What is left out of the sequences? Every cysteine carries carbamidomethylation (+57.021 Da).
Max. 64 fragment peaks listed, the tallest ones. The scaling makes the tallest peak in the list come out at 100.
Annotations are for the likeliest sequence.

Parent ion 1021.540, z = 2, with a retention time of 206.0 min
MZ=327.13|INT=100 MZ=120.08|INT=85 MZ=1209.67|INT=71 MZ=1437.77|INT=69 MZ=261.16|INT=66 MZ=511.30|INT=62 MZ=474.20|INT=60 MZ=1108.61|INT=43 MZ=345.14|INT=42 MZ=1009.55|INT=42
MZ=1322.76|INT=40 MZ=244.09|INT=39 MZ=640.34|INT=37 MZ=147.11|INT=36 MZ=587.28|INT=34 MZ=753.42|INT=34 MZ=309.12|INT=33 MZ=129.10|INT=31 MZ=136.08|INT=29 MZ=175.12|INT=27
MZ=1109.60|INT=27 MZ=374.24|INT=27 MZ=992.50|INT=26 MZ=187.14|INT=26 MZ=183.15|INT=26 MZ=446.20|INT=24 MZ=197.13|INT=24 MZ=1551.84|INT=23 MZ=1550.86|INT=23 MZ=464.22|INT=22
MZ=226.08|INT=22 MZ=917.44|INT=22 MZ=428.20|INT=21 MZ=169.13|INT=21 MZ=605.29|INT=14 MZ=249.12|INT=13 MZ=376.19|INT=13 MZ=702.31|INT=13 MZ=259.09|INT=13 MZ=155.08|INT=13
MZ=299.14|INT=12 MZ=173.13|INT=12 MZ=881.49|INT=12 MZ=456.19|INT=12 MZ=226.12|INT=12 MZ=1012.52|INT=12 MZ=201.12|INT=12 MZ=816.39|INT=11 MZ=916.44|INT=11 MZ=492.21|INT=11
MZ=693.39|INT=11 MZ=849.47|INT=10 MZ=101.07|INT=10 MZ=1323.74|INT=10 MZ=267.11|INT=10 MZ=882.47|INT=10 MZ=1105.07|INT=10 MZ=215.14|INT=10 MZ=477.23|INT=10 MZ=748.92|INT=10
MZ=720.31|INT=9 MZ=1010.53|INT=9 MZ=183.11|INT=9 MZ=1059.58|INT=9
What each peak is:
m/z 101.07: Imm-Q
m/z 120.08: Imm-F
m/z 129.10: y1-H2O
m/z 147.11: y1
m/z 173.13: int(TV-CO)
m/z 183.11: int(TV-H2O)
m/z 187.14: int(LT-CO)
m/z 197.13: int(LT-H2O)
m/z 201.12: int(TV)
m/z 215.14: int(LT)
m/z 226.08: b2-H2O
m/z 244.09: b2
m/z 249.12: int(TF)
m/z 261.16: y2
m/z 267.11: int(EH)
m/z 327.13: b3-H2O
m/z 345.14: b3
m/z 374.24: y3
m/z 376.19: int(FLD)
m/z 464.22: a4
m/z 474.20: b4-H2O
m/z 477.23: int(TFLD)
m/z 492.21: b4
m/z 511.30: y4
m/z 587.28: b5-H2O
m/z 605.29: b5
m/z 640.34: y5
m/z 702.31: b6-H2O
m/z 720.31: b6
m/z 753.42: y6
m/z 816.39: b7-NH3
m/z 849.47: y14++
m/z 881.49: y7
m/z 916.44: b8-H2O
m/z 917.44: b8-NH3
m/z 992.50: y8-NH3
m/z 1009.55: y8
m/z 1012.52: parent-H2O++
m/z 1108.61: y9
m/z 1209.67: y10
m/z 1322.76: y11
m/z 1437.77: y12
m/z 1550.86: y13
Leading candidate: ENTFLDLTVQQIEHLNK [secure]
Modifications: none; Molecular formula: C90H144N24O30; Theoretical neutral mass: 2041.0480 Da; Matched intensity: 78%; Bonds covered: 15 of 16; From protein: UTP--glucose-1-phosphate uridylyltransferase (UGP2, Q16851); Stretches of unproven order: E1-N2

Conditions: Sample origin: Homo sapiens. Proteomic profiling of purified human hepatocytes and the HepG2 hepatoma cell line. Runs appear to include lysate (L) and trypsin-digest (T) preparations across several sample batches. Experimental condition: method: Q Exactive, LC-MS/MS. Fragmentation technique: HCD.